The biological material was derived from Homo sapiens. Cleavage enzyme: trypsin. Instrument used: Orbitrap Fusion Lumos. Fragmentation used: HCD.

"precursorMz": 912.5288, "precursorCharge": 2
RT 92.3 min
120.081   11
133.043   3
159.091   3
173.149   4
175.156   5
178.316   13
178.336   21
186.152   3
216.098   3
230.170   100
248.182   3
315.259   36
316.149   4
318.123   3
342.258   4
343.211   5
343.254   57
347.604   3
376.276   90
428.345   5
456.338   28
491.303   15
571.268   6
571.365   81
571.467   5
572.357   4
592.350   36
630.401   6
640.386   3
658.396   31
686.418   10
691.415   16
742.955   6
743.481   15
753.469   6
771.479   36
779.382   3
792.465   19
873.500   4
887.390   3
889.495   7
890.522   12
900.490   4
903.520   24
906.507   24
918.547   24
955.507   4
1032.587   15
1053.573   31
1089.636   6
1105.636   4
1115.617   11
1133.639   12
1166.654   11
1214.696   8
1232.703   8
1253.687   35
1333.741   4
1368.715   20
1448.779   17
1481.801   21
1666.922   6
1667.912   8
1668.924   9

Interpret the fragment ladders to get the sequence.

Precursor m/z = 912.5288, charge = 2+, neutral mass = 1823.043 Da.

y ions: C-terminus first, starting mass water plus a proton (19.018):
y1 376.276: +357.258 = K(+229.16)
y2 491.303: +115.027 = D
y3 592.350: +101.047 = T
y4 691.415: +99.065 = V
y5 792.465: +101.050 = T
y6 906.507: +114.042 = N
y7 1053.573: +147.066 = F
y8 1166.654: +113.081 = L/I
y9 1253.687: +87.033 = S
y10 1368.715: +115.028 = D
y11 1481.801: +113.086 = L/I
Mass difference, last y ion to MH+: 342.25 = L/I with the terminal +229.16

b ions: N-terminus first, starting mass one proton (1.007):
b1 343.254: +342.247 = L/I with the terminal +229.16
b2 456.338: +113.084 = L/I
b3 571.365: +115.027 = D
b4 658.396: +87.031 = S
b5 771.479: +113.083 = L/I
b6 918.547: +147.068 = F
b7 1032.587: +114.040 = N
b8 1133.639: +101.052 = T
b9 1232.703: +99.064 = V
b10 1333.741: +101.038 = T
b11 1448.779: +115.038 = D
The last b ion falls 357.26 short of MH+ minus water, which corresponds to K(+229.16)

The match is [TMT6plex]-IIDSLFNTVTDK[TMT6plex] (calculated mass 1823.045 Da). The steps do not tell L from I, so the letters chosen there are not shown by the ladders.

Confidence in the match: secure
Annotated peaks: 230.17 [cleaved tag], 376.28 [y1], 571.37 [b3], 343.25 [b1], 592.35 [y3], 315.26 [a1], 771.48 [b5], 1253.69 [y9], 658.40 [b4], 1053.57 [y7], 456.34 [b2], 903.52 [parent-H2O^2], 918.55 [b6], 906.51 [y6], 1481.80 [y11], 1368.72 [y10], 792.47 [y5], 1448.78 [b11], 691.42 [y4], 491.30 [y2], 1032.59 [b7], 743.48 [a5], 1133.64 [b8], 120.08 [immonium F], 1115.62 [b8-H2O], 1166.65 [y8], 1232.70 [b9], 1214.70 [b9-H2O], 753.47 [b5-H2O], 630.40 [a4], 428.35 [a2], 1105.64 [a8], 1333.74 [b10], 316.15 [internal IDS], 216.10 [internal NT], 640.39 [b4-H2O]